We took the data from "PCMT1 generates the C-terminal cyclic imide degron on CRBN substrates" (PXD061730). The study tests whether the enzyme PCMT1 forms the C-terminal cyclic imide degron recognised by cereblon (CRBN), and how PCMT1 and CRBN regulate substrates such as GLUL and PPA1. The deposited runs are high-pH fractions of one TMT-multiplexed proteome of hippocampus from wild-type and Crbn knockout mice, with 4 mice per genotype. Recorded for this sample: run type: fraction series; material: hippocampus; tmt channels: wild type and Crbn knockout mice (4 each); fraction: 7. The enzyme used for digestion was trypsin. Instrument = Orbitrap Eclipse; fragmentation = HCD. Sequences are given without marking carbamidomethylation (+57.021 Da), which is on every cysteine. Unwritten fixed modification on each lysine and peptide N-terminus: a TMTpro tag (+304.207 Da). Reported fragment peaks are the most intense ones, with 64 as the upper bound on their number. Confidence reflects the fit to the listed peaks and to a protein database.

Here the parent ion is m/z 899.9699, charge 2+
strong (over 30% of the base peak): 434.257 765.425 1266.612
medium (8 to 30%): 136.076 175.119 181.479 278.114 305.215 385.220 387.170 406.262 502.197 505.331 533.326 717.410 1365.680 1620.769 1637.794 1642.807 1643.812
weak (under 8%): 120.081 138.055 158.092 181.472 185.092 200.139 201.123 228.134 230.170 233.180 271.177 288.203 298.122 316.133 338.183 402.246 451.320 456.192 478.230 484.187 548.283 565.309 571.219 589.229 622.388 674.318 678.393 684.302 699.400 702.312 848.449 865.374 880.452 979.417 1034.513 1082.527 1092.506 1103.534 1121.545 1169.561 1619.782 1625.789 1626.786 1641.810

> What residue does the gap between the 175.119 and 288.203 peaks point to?
With a residue mass of 113.084, leucine or isoleucine (L/I) matches the gap of 113.084.

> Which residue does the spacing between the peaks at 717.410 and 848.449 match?
Peak-to-peak difference 131.039; matches methionine (M), residue mass 131.040.

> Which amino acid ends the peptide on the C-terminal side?
R = arginine.

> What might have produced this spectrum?
EVPSMADSLYNIR, 99%

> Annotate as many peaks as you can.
{"175.119": "y1", "288.203": "y2", "402.246": "y3", "565.309": "y4", "678.393": "y5", "765.425": "y6", "880.452": "y7", "1082.527": "y9", "1169.561": "y10", "1266.612": "y11", "1365.680": "y12", "434.257": "b1", "533.326": "b2", "717.410": "b4", "848.449": "b5", "1034.513": "b7", "1121.545": "b8", "158.092": "y1-17", "271.177": "y2-17", "385.220": "y3-17", "548.283": "y4-17", "699.400": "b4-18", "1103.534": "b8-18", "406.262": "a1", "505.331": "a2", "185.092": "int(PS)", "200.139": "int(NI-28)", "201.123": "int(SL)", "228.134": "int(NI)", "278.114": "int(YN)", "298.122": "int(PSM-18)", "316.133": "int(PSM)", "387.170": "int(PSMA)", "478.230": "int(SLYN)", "502.197": "int(PSMAD)", "589.229": "int(PSMADS)", "136.076": "immonium Y", "305.215": "cleaved tag"}

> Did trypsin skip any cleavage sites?
None present.